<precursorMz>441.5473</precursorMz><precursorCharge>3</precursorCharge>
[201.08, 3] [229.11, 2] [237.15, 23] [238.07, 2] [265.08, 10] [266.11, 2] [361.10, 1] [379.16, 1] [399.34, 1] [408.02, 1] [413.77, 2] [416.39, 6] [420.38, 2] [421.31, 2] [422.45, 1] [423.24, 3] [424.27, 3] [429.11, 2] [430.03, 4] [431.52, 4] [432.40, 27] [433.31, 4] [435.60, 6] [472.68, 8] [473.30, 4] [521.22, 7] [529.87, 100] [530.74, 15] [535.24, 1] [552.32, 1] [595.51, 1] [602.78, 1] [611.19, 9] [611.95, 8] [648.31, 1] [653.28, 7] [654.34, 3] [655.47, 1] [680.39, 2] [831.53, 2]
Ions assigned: y6²⁺ (416.39), y7²⁺ +I (472.68), y8²⁺ +N (529.87), y9²⁺ +Y (611.19), b2 +TY (265.08), y2-NH3 (229.11), a2 (237.15), p-H2O³⁺ (435.60)
Best candidate: TYNIWDHFAR
Conf.: almost certain
Chemical formula: C62H83N17O16 | Share of listed intensity explained: 58% | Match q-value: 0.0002 | From protein: Beta-glucosidase (KP509_24G003600, A0A8T2RU61) | Residues: 92-101 | Taxon: Ceratopteris richardii | Residues the ladder does not order: W5-R10

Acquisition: The sample was taken from Ceratopteris richardii. Sample conditions: run type: fraction series; material: frond extract; extract: native extract, size exclusion chromatography. The peptides result from digestion with trypsin. Measurements were performed with Orbitrap Fusion as the instrument. Fragments were measured at unit resolution, so match them within 0.5 m/z.